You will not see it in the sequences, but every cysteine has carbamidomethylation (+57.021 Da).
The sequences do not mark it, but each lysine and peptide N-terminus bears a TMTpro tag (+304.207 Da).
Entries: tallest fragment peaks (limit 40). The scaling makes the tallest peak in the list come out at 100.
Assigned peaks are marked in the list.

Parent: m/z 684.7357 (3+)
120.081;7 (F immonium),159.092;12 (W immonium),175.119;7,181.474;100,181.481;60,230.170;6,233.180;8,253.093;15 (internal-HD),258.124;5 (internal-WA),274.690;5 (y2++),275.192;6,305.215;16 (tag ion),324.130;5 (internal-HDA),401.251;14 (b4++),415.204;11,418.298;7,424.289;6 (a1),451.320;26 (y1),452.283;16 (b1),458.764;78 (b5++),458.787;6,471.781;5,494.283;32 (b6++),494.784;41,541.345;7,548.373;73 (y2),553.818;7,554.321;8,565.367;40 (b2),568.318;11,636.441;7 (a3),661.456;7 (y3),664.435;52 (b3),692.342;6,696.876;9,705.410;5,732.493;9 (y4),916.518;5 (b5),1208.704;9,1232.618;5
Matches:
- FLVHDAFWALPK (confidence 99%)
PTMs: only the fixed ones
Elemental formula: C89[13C]14H152N18[15N]4O21
Mass error: -0.0 ppm
Share of listed intensity explained: 57%
Bonds covered: 10 of 11
Neutral mass: 2051.185 Da

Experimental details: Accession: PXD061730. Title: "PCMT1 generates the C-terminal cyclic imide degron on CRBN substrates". The study covers Homo sapiens and Mus musculus. The sample: run type: fraction series; material: hippocampus; tmt channels: wild type and Crbn knockout mice (4 each); fraction: 14. enzyme=trypsin. Instrument and fragmentation method: Orbitrap Eclipse, HCD.